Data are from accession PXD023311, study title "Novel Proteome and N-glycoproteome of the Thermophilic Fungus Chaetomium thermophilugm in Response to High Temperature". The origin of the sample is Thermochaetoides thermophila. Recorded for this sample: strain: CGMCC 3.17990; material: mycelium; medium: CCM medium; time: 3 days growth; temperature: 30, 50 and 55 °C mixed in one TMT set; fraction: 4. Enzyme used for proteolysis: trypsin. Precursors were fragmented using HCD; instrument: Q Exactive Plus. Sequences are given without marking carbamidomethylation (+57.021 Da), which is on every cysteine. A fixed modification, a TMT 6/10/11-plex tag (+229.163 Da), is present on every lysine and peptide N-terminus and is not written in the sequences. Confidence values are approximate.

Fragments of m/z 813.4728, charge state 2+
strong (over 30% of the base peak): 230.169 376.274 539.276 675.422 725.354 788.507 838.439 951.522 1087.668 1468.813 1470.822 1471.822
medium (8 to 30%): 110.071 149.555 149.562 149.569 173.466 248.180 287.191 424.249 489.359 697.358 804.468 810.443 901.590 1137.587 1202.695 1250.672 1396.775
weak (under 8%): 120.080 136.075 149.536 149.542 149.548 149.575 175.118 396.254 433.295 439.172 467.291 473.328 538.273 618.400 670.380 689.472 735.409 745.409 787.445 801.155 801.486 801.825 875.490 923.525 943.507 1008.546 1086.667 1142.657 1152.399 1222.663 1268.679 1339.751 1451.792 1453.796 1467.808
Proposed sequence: GHDWIIGEIK
Confidence: confident
Chemical formula: C70[13C]8H122N16[15N]2O19 | Mass error: -2.0 ppm | Backbone bonds with an ion: 9 of 9 | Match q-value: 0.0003 | Measured neutral mass: 1624.931 Da
Interpreted peaks: {"H immonium": 110.071, "tag ion": 230.169, "b1": 287.191, "y1": 376.274, "a2": 396.254, "b2": 424.249, "internal-HDW": 439.172, "y2": 489.359, "b3": 539.276, "y3": 618.400, "y9++": 670.380, "y4": 675.422, "a4": 697.358, "b4": 725.354, "y5": 788.507, "prec-H2O++": 804.468, "a5": 810.443, "b5": 838.439, "y6": 901.590, "a6": 923.525, "b6": 951.522, "b7": 1008.546, "y7": 1087.668, "b8": 1137.587, "y8": 1202.695, "b9": 1250.672, "y9": 1339.751}